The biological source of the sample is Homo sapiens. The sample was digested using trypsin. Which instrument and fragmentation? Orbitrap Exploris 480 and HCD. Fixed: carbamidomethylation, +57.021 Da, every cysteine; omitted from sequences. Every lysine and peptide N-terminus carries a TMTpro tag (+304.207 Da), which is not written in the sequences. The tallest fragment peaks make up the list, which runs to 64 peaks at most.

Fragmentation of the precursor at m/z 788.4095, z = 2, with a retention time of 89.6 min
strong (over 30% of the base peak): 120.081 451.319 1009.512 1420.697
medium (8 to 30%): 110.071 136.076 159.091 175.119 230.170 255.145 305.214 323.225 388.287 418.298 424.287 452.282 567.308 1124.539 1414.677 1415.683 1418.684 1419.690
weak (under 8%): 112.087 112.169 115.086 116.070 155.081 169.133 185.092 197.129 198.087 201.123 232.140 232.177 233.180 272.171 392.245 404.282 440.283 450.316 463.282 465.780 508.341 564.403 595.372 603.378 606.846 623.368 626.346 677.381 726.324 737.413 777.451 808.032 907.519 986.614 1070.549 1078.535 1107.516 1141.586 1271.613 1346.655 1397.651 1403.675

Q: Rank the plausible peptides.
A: FDGILGM[Dioxidation]AYPR (90%)

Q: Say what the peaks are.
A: 112.087 [R-NH3 immonium]; 120.081 [F immonium]; 136.076 [Y immonium]; 175.119 [y1]; 255.145 [y2-NH3]; 272.171 [y2]; 305.214 [whole tag]; 424.287 [a1]; 452.282 [b1]; 567.308 [b2]; 726.324 [y6]; 737.413 [b4]; 907.519 [b6]; 1009.512 [y9]; 1070.549 [b7]; 1107.516 [y10-NH3]; 1124.539 [y10]; 1141.586 [b8]

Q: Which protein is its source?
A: Cathepsin D (CTSD, P07339), residues 195 to 205.

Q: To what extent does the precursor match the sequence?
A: The calculated m/z is 788.4117, so the error is -2.7 ppm.

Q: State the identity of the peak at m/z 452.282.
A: mz=452.282; ion=b1; description=the first residue (F), charge 1+

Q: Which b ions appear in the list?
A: b1, b2, b4, b6, b7 and b8.